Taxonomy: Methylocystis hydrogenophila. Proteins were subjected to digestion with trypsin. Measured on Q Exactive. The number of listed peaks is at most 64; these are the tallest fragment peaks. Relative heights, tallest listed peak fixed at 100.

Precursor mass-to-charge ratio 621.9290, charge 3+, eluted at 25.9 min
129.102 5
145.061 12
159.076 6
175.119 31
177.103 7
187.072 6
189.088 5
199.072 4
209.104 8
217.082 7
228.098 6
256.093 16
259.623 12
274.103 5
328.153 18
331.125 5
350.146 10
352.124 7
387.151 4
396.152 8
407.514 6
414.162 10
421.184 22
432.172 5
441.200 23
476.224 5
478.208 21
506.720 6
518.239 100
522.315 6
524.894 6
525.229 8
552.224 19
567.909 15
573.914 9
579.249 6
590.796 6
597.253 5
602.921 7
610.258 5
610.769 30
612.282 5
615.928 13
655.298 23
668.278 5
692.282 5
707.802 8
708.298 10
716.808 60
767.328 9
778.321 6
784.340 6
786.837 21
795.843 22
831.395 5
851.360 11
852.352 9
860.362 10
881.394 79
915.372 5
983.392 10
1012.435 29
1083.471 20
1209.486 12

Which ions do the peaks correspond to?
y4 at 518.239 | y7 at 881.394 | y12^2 at 716.808 | y1 at 175.119 | y10^2 at 610.769 | y8 at 1012.435 | y5 at 655.298 | y7^2 at 441.200 | y14^2 at 795.843 | y3 at 421.184 | y14-H2O^2 at 786.837 | y9 at 1083.471 | internal PDHAM at 552.224 | y5^2 at 328.153 | b3-H2O at 256.093 | prec-H2O^3 at 615.928 | y4^2 at 259.623 | b2 at 145.061 | b12 at 1209.486 | y15-H2O^2 at 851.360 | internal PDH at 350.146 | b10 at 983.392 | b5-H2O at 414.162 | y15^2 at 860.362 | y12-NH3^2 at 708.298 | y13^2 at 767.328 | b9 at 852.352 | y15^3 at 573.914 | y12-H2O^2 at 707.802 | internal HA at 209.104 | internal SE at 217.082 | y16^3 at 602.921 | internal GT at 159.076 | y6 at 784.340 | internal EG at 187.072 | y8^2 at 506.720 | y11^2 at 668.278 | b3 at 274.103 | b5 at 432.172 | b4 at 331.125 | internal SE-CO at 189.088 | internal SE-H2O at 199.072

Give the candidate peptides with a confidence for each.
GSEGTPDHAMPEHPMDR
Assignment confidence: firm
Alternative assignments: none